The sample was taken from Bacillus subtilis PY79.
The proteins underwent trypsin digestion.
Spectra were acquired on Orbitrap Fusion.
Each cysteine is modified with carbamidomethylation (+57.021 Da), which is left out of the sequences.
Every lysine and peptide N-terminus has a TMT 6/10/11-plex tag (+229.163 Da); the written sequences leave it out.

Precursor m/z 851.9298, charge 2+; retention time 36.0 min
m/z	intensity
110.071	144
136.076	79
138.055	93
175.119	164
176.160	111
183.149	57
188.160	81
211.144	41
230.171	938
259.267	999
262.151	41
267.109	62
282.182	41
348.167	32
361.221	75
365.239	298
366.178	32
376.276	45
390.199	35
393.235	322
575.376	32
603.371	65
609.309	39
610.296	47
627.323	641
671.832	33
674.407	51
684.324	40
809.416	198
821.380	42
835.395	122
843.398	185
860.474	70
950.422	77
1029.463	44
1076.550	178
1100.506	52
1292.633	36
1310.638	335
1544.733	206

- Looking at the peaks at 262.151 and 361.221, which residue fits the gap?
  Gap of 99.070 observed, consistent with residue mass 99.068 for valine (V).

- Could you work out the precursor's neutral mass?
  1701.845 Da, the result of (m/z minus 1.00728) times 2.

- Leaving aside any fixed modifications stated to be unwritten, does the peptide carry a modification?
  Yep: deamidation on N8.

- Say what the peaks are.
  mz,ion
175.119,y1
262.151,y2
361.221,y3
627.323,y5
843.398,y7
1029.463,y9
1100.506,y10
1310.638,y12
393.235,b1
603.371,b3
674.407,b4
860.474,b6
1076.550,b8
671.832,b10^2+
609.309,y5-H2O
610.296,y5-NH3
1292.633,y12-H2O
365.239,a1
575.376,a3
183.149,internal PL-CO
211.144,internal PL
267.109,internal HE
282.182,internal PLA
348.167,internal HEV-H2O
366.178,internal HEV
110.071,Imm-H
136.076,Imm-Y
230.171,cleaved tag

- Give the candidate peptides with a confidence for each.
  {"YPLAADTN[+0.9840]HEVSR": "99%"}

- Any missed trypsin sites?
  The peptide contains none.